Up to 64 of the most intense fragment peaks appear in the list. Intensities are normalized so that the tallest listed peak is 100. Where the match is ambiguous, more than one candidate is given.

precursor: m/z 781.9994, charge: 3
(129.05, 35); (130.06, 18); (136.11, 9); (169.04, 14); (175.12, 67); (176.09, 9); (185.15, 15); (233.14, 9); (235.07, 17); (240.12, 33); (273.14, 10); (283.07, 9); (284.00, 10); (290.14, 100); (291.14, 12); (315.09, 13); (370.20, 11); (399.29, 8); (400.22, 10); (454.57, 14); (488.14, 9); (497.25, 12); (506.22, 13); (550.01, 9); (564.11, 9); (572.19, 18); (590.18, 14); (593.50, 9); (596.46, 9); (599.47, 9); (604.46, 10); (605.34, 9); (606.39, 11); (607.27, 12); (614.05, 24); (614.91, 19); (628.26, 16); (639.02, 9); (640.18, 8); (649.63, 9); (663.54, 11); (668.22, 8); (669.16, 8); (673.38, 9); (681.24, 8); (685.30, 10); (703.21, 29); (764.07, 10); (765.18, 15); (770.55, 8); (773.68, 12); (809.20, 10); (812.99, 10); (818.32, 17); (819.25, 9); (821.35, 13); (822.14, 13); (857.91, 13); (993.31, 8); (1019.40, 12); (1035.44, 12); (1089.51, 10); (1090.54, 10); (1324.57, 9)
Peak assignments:
175.12: y_1 +R
290.14: y_2 +D
590.18: y_5 +QGD
703.21: y_6 +I
818.32: y_7 +D
614.05: y_11 2+
669.16: b_6
628.26: b_12 2+
764.07: b_15 2+ +AAE
821.35: b_16 2+ +D
572.19: y_5-H2O
685.30: y_6-H2O
668.22: b_7-H3PO4
809.20: a_8
370.20: b_4-H3PO4 or b_8-H3PO4 2+
Suggested sequence: S[+79.9663]QGDSNPAAIPHAAEDIQGDDR [0.90]; alternatively SQGDS[+79.9663]NPAAIPHAAEDIQGDDR [0.10]
These differ only in where the modification sits.
PTMs: phosphorylation on S1
Monoisotopic mass: 2342.9765 Da
Cleavages seen: 8 of 21
Observed mass: 2342.976 Da
Order not fixed by the main ion series: S1-N6, P7-P11, A13-E15, Q18-D20

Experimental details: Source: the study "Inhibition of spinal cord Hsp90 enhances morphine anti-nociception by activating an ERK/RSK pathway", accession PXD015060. Origin (species): Mus musculus. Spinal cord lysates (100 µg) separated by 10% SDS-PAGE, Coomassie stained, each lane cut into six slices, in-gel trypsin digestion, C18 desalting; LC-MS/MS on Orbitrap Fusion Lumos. Sample details: material: spinal cord lysate; extract: SDS-PAGE gel slice, in-gel trypsin digest. Instrument: Orbitrap Fusion Lumos. The fragment scans are low resolution (about ±0.5 m/z).